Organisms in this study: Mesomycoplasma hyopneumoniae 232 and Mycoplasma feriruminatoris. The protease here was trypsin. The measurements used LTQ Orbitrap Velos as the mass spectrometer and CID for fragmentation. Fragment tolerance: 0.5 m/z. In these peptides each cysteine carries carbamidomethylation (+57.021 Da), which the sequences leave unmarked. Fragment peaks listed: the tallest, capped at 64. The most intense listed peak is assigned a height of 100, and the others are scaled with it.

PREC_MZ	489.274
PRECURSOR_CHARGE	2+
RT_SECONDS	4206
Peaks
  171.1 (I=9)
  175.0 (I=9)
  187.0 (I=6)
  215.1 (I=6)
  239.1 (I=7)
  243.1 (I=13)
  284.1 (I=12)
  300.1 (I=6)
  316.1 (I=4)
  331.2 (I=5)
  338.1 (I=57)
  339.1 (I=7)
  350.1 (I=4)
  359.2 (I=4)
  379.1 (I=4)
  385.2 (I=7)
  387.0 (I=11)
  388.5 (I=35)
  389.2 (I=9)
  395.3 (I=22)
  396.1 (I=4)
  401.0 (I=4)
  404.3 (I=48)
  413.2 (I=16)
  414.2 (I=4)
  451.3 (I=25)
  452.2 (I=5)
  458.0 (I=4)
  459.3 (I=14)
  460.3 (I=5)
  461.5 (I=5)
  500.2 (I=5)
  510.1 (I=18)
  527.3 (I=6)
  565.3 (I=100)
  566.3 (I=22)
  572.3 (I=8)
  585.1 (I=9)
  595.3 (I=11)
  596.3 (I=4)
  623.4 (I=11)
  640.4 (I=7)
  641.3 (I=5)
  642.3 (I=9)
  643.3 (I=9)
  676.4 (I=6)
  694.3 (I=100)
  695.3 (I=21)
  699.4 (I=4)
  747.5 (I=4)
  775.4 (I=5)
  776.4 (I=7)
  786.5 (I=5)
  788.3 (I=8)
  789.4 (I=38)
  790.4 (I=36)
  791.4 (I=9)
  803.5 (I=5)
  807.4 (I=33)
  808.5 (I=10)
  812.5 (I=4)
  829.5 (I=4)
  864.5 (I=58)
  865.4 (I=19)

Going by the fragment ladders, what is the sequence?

The precursor is at m/z 489.274, its charge is 2+, and its neutral mass is 976.533 Da.

Stepping through the y ions from the C-terminus, beginning from water plus a proton (19.018):
y1 175.0: +156.0 = R
y2 338.1: +163.1 = Y
y3 451.3: +113.2 = L/I
y4 565.3: +114.0 = N
y5 694.3: +129.0 = E
y6 807.4: +113.1 = L/I
y7 864.5: +57.1 = G
Subtracting the last y ion from MH+: 113.0 = L/I

b ladder (N-terminus first), start = proton (1.007):
b2 171.1: +170.1 = a mass that would fit A + V, or G + L/I
b3 284.1: +113.0 = L/I
b4 413.2: +129.1 = E
b5 527.3: +114.1 = N
b6 640.4: +113.1 = L/I
b7 803.5: +163.1 = Y
MH+ - H2O - last b ion: 156.0 = R

Record: peptide LGLENLYR, matched; mass 976.534 Da, calculated. The steps do not tell L from I, so the letters chosen there are not shown by the ladders.

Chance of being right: 99%
Marked peaks: {"171.1": "b2+", "175.0": "y1+", "284.1": "b3+", "338.1": "y2+", "385.2": "a4+", "395.3": "y6-H2O++ or b4-H2O+", "404.3": "y6++", "413.2": "b4+", "414.2": "b4+ isotope", "451.3": "y3+", "452.2": "y3+ isotope", "527.3": "b5+", "565.3": "y4+", "566.3": "y4+ isotope", "623.4": "b6-NH3+", "640.4": "b6+", "676.4": "y5-H2O+", "694.3": "y5+", "695.3": "y5+ isotope", "775.4": "a7+", "786.5": "b7-NH3+", "803.5": "b7+", "807.4": "y6+", "808.5": "y6+ isotope", "864.5": "y7+", "865.4": "y7+ isotope"}